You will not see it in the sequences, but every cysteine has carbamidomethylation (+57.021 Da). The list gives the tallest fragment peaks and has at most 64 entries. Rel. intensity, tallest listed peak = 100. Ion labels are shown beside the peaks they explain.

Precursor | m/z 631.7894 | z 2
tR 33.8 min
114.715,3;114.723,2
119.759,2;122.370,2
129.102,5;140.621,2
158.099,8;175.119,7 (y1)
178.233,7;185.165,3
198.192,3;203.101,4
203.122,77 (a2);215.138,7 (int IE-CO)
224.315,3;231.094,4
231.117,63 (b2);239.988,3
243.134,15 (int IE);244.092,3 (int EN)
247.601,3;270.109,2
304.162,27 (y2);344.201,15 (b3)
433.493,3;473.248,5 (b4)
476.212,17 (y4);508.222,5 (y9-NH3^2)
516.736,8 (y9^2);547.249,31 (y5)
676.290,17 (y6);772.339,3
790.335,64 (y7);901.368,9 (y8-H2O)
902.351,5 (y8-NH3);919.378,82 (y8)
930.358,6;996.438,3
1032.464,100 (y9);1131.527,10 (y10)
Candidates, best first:
1) MVIENEAGDER [99%]
Modified residues: none | Precursor error: +2.7 ppm | Share of listed intensity explained: 89% | Bonds covered: 9 of 10 | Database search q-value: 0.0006 | Residues whose order the peaks leave open: G8-D9

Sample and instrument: Peptides were generated by digestion with trypsin. Acquisition: HCD on Orbitrap Fusion Lumos.